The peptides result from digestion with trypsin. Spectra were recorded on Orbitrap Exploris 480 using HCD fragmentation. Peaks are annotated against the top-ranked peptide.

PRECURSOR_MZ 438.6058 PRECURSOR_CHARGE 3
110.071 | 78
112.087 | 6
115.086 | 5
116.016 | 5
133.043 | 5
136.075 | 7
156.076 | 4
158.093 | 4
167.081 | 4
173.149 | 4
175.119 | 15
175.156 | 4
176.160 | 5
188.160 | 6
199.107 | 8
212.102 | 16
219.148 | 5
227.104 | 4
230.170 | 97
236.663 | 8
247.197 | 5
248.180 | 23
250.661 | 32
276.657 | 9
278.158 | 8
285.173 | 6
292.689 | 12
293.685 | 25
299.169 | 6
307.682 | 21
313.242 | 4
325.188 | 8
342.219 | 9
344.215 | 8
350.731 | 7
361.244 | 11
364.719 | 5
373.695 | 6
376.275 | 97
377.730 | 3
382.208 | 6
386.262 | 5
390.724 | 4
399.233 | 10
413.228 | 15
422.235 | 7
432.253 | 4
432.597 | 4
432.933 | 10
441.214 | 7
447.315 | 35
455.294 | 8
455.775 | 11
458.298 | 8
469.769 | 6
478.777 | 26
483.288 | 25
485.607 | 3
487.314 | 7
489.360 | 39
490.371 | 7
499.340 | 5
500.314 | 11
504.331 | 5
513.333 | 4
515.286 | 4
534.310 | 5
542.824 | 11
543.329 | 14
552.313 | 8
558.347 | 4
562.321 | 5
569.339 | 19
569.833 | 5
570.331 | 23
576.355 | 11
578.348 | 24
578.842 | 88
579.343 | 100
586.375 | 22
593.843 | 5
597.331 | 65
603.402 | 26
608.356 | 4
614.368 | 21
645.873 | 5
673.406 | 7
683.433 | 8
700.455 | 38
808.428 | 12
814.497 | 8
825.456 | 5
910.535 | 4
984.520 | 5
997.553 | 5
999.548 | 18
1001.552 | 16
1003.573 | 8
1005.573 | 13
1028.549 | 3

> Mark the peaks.
112.09 -> immonium R-NH3; 230.17 -> intact tag; 250.66 -> b(2)^2; 299.17 -> b(3)-NH3^2; 307.68 -> b(3)^2; 325.19 -> internal-PNL; 342.22 -> y(4)-NH3^2; 344.22 -> b(1); 350.73 -> y(4)^2; 376.28 -> y(1); 413.23 -> b(5)^2; 432.93 -> parent-NH3^3; 469.77 -> b(6)^2; 483.29 -> b(2)-NH3; 489.36 -> y(2); 500.31 -> b(2); 586.38 -> y(3)-NH3; 597.33 -> b(3)-NH3; 603.40 -> y(3); 683.43 -> y(4)-NH3; 700.46 -> y(4); 808.43 -> b(5)-NH3; 814.50 -> y(5); 825.46 -> b(5)

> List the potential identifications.
(+229.16)-NRNPNLK(+229.16)
Estimated confidence: near certain, 99%

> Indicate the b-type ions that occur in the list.
b1, b2, b3, b5 and b6.

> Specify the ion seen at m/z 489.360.
Assignment for m/z 489.360: y(2), i.e. the last 2 residues (LK), charge 1+.

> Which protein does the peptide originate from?
Chitinase-3-like protein 1 (CHI3L1, P36222), residues 85 to 91.

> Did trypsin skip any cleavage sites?
n = 1; after R2.